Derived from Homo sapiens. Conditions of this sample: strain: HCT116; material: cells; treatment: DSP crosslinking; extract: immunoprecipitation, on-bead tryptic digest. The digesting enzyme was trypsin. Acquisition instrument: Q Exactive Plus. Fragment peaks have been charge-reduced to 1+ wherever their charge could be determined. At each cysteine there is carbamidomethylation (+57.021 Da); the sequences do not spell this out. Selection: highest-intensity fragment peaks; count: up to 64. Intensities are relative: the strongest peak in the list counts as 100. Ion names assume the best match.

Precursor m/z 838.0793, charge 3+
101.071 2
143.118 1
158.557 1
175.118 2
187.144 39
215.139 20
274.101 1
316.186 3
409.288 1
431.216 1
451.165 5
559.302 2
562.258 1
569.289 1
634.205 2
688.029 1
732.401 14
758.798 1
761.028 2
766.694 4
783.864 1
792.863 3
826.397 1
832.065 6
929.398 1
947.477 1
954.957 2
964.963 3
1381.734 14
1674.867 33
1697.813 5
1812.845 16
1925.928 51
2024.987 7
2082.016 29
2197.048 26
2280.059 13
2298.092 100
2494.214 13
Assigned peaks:
175.118  y1 +R
732.401  y7
792.863  y14^2
1697.813  y15 +I
1812.845  y16 +D
1925.928  y17 +L
2024.987  y18 +V
2082.016  y19 +G
2197.048  y20 +D
2298.092  y21 +T
215.139  b2 +TL
316.186  b3 +T
431.216  b4 +D
783.864  y14-H2O^2
954.957  y17-NH3^2
2280.059  y21-H2O
569.289  b6-H2O
187.144  a2
274.101  TDG internal
101.071  immonium Q
Proposed peptide: TLTDGVLDINHEQENTPSTSGKR
Confidence in the match: confident
Calculated monoisotopic mass: 2511.2201 Da | Share of listed intensity explained: 78% | Bonds covered: 10 of 22 | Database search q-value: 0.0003 | Neutral mass: 2511.216 Da | Residues the ladder does not order: T1-L2, N10-T16, P17-K22